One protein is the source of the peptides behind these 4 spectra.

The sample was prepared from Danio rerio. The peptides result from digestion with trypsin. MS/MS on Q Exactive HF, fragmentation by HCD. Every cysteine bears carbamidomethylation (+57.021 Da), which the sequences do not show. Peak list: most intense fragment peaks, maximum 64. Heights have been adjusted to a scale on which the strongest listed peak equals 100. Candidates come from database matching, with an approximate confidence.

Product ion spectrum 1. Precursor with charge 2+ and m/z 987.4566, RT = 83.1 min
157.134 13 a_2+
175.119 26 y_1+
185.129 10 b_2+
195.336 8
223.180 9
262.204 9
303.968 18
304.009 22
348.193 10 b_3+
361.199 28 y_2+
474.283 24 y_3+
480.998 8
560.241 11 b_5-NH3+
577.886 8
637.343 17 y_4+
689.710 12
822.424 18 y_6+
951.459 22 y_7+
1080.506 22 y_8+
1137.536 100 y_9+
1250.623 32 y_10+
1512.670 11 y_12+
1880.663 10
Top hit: ALYNDM[Oxidation]LGEENAYLWR
ID confidence: very strong

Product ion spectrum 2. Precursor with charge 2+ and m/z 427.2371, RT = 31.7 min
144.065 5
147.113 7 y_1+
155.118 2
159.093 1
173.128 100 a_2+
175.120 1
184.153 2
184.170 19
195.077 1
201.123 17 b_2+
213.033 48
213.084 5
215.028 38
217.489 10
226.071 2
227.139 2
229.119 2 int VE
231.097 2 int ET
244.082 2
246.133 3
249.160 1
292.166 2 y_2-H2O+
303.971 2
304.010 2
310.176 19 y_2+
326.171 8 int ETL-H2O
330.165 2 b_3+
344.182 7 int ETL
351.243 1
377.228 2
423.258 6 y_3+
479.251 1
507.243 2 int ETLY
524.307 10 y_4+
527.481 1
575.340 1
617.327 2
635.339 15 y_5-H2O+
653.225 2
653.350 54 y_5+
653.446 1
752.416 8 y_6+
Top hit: TVETLYK
ID confidence: very strong

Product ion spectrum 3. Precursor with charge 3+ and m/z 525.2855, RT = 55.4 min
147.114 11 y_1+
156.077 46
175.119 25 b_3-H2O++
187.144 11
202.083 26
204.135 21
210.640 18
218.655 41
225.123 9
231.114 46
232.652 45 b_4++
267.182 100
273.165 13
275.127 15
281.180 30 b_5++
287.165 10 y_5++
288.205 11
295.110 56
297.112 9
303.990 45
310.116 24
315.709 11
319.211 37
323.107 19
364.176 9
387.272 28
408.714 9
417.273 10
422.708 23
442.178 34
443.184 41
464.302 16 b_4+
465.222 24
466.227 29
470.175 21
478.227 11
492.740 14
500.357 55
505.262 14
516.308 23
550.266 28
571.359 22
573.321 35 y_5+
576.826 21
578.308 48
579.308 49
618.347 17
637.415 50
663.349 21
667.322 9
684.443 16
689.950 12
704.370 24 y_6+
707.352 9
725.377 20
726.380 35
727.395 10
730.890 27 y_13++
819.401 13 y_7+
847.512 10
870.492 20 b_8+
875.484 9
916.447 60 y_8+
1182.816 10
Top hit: LPRPPPPDMPESLK
ID confidence: very strong

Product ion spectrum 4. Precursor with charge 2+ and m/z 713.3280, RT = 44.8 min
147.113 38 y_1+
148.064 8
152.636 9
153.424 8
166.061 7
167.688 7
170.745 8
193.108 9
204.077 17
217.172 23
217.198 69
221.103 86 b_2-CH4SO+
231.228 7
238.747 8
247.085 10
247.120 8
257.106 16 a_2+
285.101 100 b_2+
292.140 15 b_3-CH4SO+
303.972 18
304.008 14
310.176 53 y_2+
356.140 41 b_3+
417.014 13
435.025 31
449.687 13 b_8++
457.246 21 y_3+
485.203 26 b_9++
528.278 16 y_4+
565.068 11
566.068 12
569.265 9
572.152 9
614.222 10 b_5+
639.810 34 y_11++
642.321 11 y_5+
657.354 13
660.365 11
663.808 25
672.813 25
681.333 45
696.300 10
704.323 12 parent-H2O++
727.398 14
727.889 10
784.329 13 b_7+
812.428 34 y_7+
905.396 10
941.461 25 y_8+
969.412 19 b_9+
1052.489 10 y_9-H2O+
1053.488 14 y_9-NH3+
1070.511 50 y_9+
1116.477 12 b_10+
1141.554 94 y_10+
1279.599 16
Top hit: M[Oxidation]HAEEGLNAFYK
ID confidence: very strong

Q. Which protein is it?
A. Solute carrier family 25 member 3 (slc25a3a, Q6PC47).

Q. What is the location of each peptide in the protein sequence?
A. ALYNDMLGEENAYLWR (138-153), MHAEEGLNAFYK (199-210), TVETLYK (233-239), LPRPPPPDMPESLK (334-347).

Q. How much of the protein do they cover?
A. Out of 355 residues, 49; that is 14%.